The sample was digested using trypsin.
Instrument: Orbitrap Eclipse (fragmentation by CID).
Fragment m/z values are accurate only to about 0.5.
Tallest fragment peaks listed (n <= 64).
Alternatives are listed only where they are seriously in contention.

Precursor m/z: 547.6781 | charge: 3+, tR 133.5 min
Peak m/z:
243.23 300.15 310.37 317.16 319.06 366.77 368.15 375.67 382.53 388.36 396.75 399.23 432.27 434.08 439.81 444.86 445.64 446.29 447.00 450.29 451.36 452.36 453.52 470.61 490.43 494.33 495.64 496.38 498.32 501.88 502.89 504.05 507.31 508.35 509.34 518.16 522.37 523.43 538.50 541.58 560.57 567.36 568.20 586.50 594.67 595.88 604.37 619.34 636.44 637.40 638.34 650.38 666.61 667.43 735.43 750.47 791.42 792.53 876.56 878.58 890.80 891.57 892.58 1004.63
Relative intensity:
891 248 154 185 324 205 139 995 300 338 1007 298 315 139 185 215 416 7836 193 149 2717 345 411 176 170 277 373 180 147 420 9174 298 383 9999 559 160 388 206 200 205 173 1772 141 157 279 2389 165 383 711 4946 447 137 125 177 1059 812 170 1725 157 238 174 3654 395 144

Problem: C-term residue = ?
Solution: K = lysine.

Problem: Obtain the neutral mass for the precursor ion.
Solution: M = (m/z − 1.00728) × 3 = 1640.012 Da.

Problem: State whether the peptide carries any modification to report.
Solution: Modified: yes (a TMTpro tag on the N-terminus and a TMTpro tag on K10).

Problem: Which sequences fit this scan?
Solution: [TMTpro]-FLAVGVLEGK[TMTpro], 99%

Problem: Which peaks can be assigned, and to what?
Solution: y4^2 at 375.67, b5^2 at 396.75, y6-H2O^2 at 444.86, b6^2 at 446.29, y1 at 451.36, b7^2 at 502.89, y2 at 508.35, y2+i at 509.34, b8^2 at 567.36, y3-H2O at 619.34, b3 at 636.44, y3 at 637.40, y3+i at 638.34, b4 at 735.43, y4 at 750.47, b5 at 792.53, b6 at 891.57, b6+i at 892.58, b7 at 1004.63

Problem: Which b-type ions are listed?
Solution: b3, b4, b5, b6, b7 and b8.

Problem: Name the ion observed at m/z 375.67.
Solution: m/z 375.67: y4^2, the last 4 residues (LEGK), charge 2+.